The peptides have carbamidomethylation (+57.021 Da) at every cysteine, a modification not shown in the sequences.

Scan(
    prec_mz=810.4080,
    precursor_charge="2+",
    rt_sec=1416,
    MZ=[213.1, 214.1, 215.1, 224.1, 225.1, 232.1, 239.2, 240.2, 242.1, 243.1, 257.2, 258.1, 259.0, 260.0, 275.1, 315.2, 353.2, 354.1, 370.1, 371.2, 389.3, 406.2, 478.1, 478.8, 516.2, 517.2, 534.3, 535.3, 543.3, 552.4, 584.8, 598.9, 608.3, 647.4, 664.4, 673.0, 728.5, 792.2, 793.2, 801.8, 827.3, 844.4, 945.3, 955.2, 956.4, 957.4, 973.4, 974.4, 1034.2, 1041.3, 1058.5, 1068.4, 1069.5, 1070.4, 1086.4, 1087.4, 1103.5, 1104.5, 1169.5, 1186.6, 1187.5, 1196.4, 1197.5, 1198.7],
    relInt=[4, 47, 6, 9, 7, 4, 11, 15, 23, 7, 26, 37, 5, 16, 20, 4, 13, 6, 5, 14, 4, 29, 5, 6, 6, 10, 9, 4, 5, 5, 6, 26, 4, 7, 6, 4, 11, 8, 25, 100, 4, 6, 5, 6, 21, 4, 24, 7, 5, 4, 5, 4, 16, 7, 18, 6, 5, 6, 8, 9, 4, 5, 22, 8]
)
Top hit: QIESERTELQMQK - 99%
Molecular formula: C66H114N20O25S
Monoisotopic mass: 1618.7985 Da
Matched intensity: 66%
Backbone bonds with an ion: 7 of 12
Source protein: Putative efflux system component YknX (yknX, O31710)
Protein positions: 146-158
Measured neutral mass: 1618.801 Da
Order not fixed by the main ion series: Q1-I2, S4-T7, Q12-K13
Annotation: 275.1 [y2] | 406.2 [y3] | 534.3 [y4] | 647.4 [y5] | 242.1 [b2] | 371.2 [b3] | 844.4 [b7] | 973.4 [b8] | 1086.4 [b9] | 257.2 [y2-H2O] | 258.1 [y2-NH3] | 516.2 [y4-H2O] | 224.1 [b2-H2O] | 353.2 [b3-H2O] | 827.3 [b7-NH3] | 956.4 [b8-NH3] | 1068.4 [b9-H2O] | 1069.5 [b9-NH3] | 1197.5 [b10-NH3] | 214.1 [a2] | 1186.6 [a10] | 517.2 [y4-NH3 or y8^2+] | 801.8 [precursor-H2O^2+] | 535.3 [y4 iso1] | 957.4 [b8-NH3 iso1] | 974.4 [b8 iso1] | 1070.4 [b9-NH3 iso1] | 1087.4 [b9 iso1] | 1198.7 [b10-NH3 iso1]

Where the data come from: The analysed material came from Bacillus subtilis subsp. subtilis NCIB 3610 = ATCC 6051 = DSM 10. Sample details: strain: NCIB 3610; material: pellicle biofilm cells; time: 28 h. For digestion, trypsin was used. The spectra were recorded with HCD fragmentation. The fragment scans are low resolution (about ±0.5 m/z).